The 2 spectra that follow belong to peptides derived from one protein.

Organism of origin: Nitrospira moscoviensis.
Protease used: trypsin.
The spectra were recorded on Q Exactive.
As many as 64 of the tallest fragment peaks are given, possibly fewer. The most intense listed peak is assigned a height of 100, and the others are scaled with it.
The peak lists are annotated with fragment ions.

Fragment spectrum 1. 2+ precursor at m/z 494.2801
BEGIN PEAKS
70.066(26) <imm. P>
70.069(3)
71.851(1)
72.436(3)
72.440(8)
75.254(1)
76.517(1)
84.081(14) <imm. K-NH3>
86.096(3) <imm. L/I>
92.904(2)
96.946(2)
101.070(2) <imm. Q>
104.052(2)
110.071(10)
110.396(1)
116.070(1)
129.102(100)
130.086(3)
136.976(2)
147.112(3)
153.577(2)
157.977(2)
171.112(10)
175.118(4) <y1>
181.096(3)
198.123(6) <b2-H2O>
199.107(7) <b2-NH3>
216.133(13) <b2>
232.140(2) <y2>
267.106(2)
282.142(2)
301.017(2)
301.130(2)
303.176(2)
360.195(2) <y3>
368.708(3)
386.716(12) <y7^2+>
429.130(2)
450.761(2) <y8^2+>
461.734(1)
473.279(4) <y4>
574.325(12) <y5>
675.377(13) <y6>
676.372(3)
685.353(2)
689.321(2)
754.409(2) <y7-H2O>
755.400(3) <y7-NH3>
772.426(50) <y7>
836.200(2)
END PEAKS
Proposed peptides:
1) SKPTTLQGR (secure)

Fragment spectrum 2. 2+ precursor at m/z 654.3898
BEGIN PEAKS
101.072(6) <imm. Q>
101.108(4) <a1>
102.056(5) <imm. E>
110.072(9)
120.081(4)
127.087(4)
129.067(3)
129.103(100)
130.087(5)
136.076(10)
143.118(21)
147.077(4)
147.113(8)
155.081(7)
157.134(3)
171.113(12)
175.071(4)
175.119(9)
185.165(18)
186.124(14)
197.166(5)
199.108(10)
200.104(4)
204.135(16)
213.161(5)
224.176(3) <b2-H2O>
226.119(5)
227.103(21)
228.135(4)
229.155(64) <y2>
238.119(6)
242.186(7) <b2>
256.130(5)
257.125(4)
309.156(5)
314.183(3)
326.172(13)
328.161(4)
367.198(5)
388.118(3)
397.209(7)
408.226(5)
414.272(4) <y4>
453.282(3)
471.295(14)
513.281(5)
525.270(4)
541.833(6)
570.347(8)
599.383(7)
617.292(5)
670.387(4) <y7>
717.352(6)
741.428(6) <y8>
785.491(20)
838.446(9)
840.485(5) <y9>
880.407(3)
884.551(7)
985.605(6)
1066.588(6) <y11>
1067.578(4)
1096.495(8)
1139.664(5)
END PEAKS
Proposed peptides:
1) KLPEVAGAQGKPL (secure)

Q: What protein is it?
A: Uncharacterized protein (NITMOv2_4475, A0A0K2GIZ3).

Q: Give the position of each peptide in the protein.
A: SKPTTLQGR (40-48), KLPEVAGAQGKPL (141-153).

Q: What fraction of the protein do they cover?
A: 22 of 218 amino acid residues (10%).